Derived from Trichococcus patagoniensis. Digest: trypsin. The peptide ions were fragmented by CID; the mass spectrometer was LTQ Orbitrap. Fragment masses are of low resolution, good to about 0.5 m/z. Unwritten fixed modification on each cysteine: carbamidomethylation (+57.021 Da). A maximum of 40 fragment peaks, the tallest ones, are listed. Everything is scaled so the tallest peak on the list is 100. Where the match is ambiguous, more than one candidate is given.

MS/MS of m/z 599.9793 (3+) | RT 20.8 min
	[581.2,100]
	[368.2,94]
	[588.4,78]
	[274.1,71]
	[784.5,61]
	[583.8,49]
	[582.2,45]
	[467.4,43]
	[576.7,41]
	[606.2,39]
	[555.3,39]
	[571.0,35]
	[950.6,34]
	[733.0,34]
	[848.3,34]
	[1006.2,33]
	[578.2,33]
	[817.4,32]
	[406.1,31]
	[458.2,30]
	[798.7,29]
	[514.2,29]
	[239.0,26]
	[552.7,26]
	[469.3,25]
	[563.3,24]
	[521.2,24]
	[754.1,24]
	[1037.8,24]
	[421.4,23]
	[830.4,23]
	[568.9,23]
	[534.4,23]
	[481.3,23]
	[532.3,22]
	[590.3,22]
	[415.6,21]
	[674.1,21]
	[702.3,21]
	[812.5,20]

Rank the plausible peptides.
ETFRQSVQSEGKFVR
How sure: confident, 99%

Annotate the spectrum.
- y2, 274.1
- y6 2+, 368.2
- b7-H2O 2+, 415.6
- y3, 421.4
- b9 2+ or y4-NH3, 532.3
- b4, 534.4
- y10 2+, 568.9
- y5, 606.2
- y12-NH3 2+ or y12-H2O 2+, 702.3
- b13-H2O 2+, 754.1
- y13 2+, 784.5
- b14 2+, 812.5
- b7-H2O, 830.4
- b7, 848.3
- y8, 950.6

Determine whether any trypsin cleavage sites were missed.
Count: 2. Location: after R4 and K12.